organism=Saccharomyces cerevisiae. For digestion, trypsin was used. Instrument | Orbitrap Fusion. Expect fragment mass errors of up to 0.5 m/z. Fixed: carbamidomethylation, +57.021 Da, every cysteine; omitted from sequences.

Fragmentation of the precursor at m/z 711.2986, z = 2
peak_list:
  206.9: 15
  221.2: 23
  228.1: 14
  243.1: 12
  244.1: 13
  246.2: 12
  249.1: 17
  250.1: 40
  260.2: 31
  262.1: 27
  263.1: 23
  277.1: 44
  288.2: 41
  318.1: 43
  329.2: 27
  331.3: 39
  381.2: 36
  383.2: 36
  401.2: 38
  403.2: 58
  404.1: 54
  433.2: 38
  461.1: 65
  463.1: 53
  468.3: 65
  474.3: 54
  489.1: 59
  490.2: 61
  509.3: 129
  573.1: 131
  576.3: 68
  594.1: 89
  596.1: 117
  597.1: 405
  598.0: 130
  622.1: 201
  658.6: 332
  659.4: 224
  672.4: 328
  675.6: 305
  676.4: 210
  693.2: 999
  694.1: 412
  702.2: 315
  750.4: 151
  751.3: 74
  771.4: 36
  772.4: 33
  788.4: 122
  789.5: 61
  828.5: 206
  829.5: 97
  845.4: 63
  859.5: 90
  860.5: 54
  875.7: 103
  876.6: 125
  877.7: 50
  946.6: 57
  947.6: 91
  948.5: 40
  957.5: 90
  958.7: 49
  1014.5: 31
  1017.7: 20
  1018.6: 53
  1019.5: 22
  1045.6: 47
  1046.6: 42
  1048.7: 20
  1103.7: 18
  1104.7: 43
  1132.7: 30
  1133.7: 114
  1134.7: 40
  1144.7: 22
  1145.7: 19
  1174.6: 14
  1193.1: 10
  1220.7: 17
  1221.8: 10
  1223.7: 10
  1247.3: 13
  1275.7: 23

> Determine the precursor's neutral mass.
1420.583 Da [(m/z − 1.00728) × 2].

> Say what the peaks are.
  318.1 b3
  509.3 y4
  576.3 b5-H2O
  594.1 b5
  672.4 y5
  702.2 p-H2O++
  750.4 b7
  751.3 b7 M+1
  771.4 y6
  828.5 y7
  829.5 y7 M+1
  957.5 y8
  958.7 y8 M+1
  1014.5 b9
  1174.6 b10
  1275.7 b11

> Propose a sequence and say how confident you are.
SDDFEGVYTCTK
Probability: 99%
Other candidates: nothing close

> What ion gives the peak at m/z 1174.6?
Peak m/z 1174.6 -> b10: the first 10 residues (SDDFEGVYTC), charge 1+.

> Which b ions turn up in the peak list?
b3, b5, b7, b9, b10 and b11.

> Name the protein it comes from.
5'-AMP-activated protein kinase subunit gamma (SNF4, P12904), residues 265 to 276.

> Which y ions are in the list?
y4, y5, y6, y7 and y8.